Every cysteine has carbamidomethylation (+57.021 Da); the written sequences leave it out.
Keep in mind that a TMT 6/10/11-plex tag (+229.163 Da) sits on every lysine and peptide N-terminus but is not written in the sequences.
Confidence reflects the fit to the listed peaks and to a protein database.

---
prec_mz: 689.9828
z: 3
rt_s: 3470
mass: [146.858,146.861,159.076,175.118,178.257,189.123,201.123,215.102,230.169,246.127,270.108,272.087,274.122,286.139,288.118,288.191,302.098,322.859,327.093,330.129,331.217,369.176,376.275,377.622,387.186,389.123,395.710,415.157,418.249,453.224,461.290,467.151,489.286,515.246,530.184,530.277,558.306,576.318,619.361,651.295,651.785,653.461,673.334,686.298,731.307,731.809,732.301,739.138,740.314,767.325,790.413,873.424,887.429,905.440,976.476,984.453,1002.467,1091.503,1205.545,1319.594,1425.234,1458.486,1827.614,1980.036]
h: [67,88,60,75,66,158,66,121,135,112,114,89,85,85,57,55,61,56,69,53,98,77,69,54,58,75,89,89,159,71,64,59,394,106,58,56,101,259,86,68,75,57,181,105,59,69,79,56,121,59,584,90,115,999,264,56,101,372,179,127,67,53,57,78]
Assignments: 159.076 is internal SA, 189.123 is y2, 215.102 is internal DV, 230.169 is tag ion, 246.127 is internal CL-CO, 270.108 is internal GTE-H2O, 274.122 is internal CL, 286.139 is internal VDA, 288.118 is internal GTE, 302.098 is internal DAD, 330.129 is internal DVD, 331.217 is b1, 387.186 is internal GTEV, 389.123 is internal NNC, 415.157 is internal ADNN, 418.249 is b2, 461.290 is a3, 489.286 is b3, 558.306 is b4-H2O, 576.318 is b4, 673.334 is b5-H2O, 790.413 is b6, 887.429 is b7-H2O, 905.440 is b7, 976.476 is b8, 1091.503 is b9, 1205.545 is b10, 1319.594 is b11
Ranking:
1) TSASDVDADNNCLGTEVA (0.99)
Mods: only the fixed ones; Elemental formula: C79[13C]4H135N22[15N]O36S; Theoretical neutral mass: 2066.9265 Da; Explained intensity: 66%; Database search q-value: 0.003; Species: Homo sapiens; Measured neutral mass: 2066.927 Da; Residues the ladder does not order: D5-V6, C12-E16, V17-A18

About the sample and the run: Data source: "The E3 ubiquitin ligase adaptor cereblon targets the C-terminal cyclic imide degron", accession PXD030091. Species listed for the study: Homo sapiens and Bos taurus. Sample details: strain: MM.1S; material: cells. The enzyme used for digestion was trypsin. Fragmentation by HCD; spectra measured on Orbitrap Fusion Lumos.